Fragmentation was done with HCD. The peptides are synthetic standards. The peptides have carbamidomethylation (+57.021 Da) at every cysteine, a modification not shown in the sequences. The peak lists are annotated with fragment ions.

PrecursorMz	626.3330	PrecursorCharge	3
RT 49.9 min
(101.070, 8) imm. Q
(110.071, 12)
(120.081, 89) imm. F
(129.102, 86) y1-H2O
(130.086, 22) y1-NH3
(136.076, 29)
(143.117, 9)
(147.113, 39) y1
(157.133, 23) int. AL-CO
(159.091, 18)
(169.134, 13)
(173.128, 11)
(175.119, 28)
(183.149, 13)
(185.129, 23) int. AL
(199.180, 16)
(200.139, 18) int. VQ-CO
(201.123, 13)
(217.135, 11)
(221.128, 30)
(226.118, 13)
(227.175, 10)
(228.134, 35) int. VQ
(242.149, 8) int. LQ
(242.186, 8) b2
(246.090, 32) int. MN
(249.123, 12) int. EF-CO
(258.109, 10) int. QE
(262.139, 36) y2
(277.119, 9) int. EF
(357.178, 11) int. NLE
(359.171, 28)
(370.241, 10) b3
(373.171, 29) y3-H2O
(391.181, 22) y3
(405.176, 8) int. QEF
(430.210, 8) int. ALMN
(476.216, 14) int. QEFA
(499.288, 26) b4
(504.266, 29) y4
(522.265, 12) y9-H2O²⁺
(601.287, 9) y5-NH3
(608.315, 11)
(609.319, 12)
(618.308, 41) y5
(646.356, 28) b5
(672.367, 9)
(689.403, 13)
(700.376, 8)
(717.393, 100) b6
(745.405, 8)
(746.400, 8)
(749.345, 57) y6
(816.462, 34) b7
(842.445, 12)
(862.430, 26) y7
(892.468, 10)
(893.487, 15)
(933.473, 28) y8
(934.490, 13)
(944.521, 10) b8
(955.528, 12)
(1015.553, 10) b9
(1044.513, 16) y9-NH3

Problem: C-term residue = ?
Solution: K = lysine.

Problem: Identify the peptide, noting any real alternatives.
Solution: KLQEFAVQALMNLEDK
P(correct): 99%
Next best: none in contention

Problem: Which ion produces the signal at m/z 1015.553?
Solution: m/z 1015.553: b9, the first 9 residues (KLQEFAVQA), charge 1+.

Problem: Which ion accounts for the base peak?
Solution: The peak at m/z 717.393 belongs to b6, i.e. the first 6 residues (KLQEFA), charge 1+.

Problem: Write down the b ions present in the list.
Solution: b2, b3, b4, b5, b6, b7, b8 and b9.

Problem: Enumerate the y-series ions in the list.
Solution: y1, y2, y3, y4, y5, y6, y7 and y8.